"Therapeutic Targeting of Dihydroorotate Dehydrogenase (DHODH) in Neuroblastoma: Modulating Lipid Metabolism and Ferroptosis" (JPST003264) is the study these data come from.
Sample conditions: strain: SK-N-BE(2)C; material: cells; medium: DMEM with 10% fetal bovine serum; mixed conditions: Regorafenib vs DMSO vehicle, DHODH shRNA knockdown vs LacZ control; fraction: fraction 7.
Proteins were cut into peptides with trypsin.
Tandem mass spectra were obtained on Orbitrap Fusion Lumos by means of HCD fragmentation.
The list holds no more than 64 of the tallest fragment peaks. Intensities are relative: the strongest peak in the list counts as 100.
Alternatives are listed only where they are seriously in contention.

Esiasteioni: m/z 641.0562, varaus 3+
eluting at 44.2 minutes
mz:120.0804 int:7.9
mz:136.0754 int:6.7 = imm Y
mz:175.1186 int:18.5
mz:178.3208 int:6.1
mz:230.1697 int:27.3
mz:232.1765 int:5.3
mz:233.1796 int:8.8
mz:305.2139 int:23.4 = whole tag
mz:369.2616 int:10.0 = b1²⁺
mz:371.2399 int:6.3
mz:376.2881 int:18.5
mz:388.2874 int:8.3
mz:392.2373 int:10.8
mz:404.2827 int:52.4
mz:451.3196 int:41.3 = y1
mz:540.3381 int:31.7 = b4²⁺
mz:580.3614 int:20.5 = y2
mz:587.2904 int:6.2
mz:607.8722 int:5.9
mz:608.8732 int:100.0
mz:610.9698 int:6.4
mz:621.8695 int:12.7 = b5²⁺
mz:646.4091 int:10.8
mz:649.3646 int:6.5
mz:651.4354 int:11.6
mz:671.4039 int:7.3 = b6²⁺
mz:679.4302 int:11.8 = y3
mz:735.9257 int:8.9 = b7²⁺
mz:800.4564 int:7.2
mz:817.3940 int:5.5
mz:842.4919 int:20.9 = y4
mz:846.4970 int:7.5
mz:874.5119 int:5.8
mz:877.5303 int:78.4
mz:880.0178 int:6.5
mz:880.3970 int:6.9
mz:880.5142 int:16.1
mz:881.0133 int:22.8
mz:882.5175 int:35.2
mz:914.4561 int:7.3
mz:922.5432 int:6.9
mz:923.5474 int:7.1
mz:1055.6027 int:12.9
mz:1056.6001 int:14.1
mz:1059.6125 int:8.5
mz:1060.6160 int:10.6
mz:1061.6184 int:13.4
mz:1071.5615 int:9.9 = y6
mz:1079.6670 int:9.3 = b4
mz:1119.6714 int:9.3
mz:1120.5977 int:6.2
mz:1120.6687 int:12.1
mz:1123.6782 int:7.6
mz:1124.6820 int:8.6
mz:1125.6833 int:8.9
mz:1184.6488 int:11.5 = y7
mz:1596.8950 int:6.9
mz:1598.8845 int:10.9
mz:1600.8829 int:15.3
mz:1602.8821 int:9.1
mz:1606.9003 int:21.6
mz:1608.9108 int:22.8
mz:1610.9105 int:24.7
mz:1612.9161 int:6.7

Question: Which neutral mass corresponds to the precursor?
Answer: 1920.147 Da, i.e. (m/z − 1.00728) × 3.

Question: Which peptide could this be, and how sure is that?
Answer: (tmtpro)-K(tmtpro)INDYVEK(tmtpro) - 99%